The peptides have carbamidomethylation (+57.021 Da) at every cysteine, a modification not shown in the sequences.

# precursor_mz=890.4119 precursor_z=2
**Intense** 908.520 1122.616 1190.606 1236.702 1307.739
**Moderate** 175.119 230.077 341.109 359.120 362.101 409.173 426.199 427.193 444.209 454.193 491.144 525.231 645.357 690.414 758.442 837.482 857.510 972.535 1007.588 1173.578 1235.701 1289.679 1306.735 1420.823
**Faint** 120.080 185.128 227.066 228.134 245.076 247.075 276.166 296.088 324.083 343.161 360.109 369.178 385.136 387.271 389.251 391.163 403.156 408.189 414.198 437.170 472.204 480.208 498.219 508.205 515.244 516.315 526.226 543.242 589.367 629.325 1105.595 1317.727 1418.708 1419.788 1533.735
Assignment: MDDEVW(+31.99)DVLEEVIR 90%
Molecular formula: C76H118N18O29S | Monoisotopic mass: 1778.8033 Da | Bonds covered: 11 of 13 | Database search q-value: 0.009 | Observed mass: 1778.809 Da
Fragment annotation: 175.119 [y1]; 387.271 [y3]; 516.315 [y4]; 645.357 [y5]; 758.442 [y6]; 857.510 [y7]; 972.535 [y8]; 1190.606 [y9]; 1289.679 [y10]; 1418.708 [y11]; 1533.735 [y12]; 247.075 [b2]; 362.101 [b3]; 491.144 [b4]; 1173.578 [y9-NH3]

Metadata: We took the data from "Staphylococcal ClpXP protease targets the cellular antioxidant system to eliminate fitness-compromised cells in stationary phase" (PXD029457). Derived from Staphylococcus aureus. The protease used was trypsin. For these measurements the instrument was Orbitrap Fusion Lumos.